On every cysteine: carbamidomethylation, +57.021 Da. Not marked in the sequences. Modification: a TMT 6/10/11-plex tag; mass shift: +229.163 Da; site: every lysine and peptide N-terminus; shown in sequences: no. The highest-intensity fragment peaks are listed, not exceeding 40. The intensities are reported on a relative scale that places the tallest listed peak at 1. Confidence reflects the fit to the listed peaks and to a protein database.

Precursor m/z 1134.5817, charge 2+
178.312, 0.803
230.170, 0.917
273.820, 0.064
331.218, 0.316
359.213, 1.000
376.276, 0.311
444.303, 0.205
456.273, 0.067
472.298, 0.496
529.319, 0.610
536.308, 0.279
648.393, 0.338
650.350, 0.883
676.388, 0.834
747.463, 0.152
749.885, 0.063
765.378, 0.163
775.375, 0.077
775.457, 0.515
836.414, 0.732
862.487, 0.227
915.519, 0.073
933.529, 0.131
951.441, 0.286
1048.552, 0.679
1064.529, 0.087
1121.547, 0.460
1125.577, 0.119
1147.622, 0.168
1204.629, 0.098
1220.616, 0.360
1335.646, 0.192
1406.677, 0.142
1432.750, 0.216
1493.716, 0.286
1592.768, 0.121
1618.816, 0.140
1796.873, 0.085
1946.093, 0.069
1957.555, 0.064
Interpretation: EIGFVSADVGLDADNCK (confidence 0.99)
Modified residues: only the fixed ones | Monoisotopic mass: 2267.1509 Da | Mass error: -0.9 ppm | Protein: S-adenosylmethionine synthase 4 (METK4, Q9LUT2) | Protein positions: 75-91 | Protein's organism: Arabidopsis thaliana | Measured neutral mass: 2267.149 Da | Order taken from the database: none
Assigned peaks:
m/z 359.213: b1
m/z 230.170: tag ion
m/z 650.350: y3
m/z 676.388: b4
m/z 836.414: y5
m/z 1048.552: b8
m/z 529.319: b3
m/z 775.457: b5
m/z 472.298: b2
m/z 1121.547: y8
m/z 1220.616: y9
m/z 648.393: a4
m/z 331.218: a1
m/z 376.276: y1
m/z 951.441: y6
m/z 1493.716: y12
m/z 536.308: y2
m/z 862.487: b6
m/z 1432.750: b12
m/z 444.303: a2
m/z 1335.646: y10
m/z 1147.622: b9
m/z 765.378: y4
m/z 747.463: a5
m/z 1406.677: y11
m/z 1618.816: b14
m/z 933.529: b7
m/z 1592.768: y13
m/z 1125.577: precursor-H2O^2+
m/z 1064.529: y7
m/z 1796.873: y15
m/z 915.519: b7-H2O

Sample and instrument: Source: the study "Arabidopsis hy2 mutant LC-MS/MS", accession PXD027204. Organism of origin: Arabidopsis thaliana. Sample conditions: strain: Col-4; material: seedlings; genotype: wild type; medium: half-strength Murashige and Skoog, 1% sucrose, agar; fraction: 5. The digesting enzyme was trypsin. The mass spectrometer used was Orbitrap Fusion Lumos, with HCD as the fragmentation method.